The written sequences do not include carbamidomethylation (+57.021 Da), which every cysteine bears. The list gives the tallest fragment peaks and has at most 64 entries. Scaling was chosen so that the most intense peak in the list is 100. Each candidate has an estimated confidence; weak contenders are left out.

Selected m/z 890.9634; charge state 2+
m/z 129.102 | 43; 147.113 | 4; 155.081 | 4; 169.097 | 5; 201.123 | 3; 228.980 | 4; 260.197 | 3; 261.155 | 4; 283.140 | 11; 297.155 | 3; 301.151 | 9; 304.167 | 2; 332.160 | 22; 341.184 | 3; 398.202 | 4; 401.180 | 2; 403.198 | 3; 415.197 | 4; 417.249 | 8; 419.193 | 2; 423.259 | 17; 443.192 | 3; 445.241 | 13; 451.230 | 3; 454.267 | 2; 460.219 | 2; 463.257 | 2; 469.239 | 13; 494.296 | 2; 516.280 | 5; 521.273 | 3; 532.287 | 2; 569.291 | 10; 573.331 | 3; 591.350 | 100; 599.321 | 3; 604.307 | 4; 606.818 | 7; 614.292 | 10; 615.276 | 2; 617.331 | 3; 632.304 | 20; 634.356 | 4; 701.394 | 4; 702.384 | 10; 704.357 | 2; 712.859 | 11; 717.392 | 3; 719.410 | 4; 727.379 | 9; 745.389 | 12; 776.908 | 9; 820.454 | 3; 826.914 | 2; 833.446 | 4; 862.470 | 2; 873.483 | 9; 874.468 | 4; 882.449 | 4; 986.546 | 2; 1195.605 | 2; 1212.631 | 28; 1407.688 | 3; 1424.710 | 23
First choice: DIKPDPEAGRQEAINK
Est. probability: 0.99
Modified residues: none
Error: +0.4 ppm
Intensity explained: 34%
Backbone bonds with an ion: 11 of 15
Observed mass: 1779.912 Da
Annotated peaks:
y1	147.113
y2	261.155
y6	702.384
y9	986.546
y11	1212.631
y11(2+)	606.818
y13	1424.710
y13(2+)	712.859
y14(2+)	776.908
y15(2+)	833.446
b4	454.267
b5	569.291
b11(2+)	604.307
b13	1407.688
b13(2+)	704.357
y1-H2O	129.102
y11-NH3	1195.605
a2	201.123
prec-NH3(2+)	882.449
internal KPD	341.184

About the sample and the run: Experimental condition: organism: Metallosphaera javensis and Candidatus Micrarchaeota ARM-1; material: whole cells; treatment: co-culture with symbiont ARM-1. Digested with trypsin. Setup: Orbitrap Exploris 480, HCD.